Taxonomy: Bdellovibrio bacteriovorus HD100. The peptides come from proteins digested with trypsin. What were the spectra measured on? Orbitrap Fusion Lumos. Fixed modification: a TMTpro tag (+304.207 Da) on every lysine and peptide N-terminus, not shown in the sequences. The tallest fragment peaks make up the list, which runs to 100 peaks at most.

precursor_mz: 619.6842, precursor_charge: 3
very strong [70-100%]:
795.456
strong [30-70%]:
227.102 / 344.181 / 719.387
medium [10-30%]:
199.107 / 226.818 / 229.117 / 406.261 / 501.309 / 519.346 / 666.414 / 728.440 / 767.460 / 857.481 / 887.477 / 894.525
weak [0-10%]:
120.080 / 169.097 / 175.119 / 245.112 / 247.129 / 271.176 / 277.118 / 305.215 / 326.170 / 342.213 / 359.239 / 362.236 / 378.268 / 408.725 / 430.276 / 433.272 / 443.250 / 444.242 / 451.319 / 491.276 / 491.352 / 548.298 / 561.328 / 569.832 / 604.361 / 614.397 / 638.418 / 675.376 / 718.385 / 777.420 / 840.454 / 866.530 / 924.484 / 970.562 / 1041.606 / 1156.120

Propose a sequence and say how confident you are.
GELDPALENLAAALR (confidence 0.99)

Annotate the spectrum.
y1 = 175.119, y2-NH3 = 271.176, cleaved tag = 305.215, internal LDP = 326.170, y3-NH3 = 342.213, y3 = 359.239, b1 = 362.236, y4 = 430.276, b2 = 491.276, y5 = 501.309, y11++ = 569.832, b3 = 604.361, y6 = 614.397, y13-NH3++ = 675.376, b4 = 719.387, y7 = 728.440, y8-NH3 = 840.454, y8 = 857.481, b6 = 887.477, y9 = 970.562, y10 = 1041.606
Further peaks fit a co-eluting peptide: TLFEVPEV (2+, m/z 619.35): y2 = 247.129, y3 = 344.181, y4 = 443.250, b2 = 519.346, b3 = 666.414, b4 = 795.456, b5 = 894.525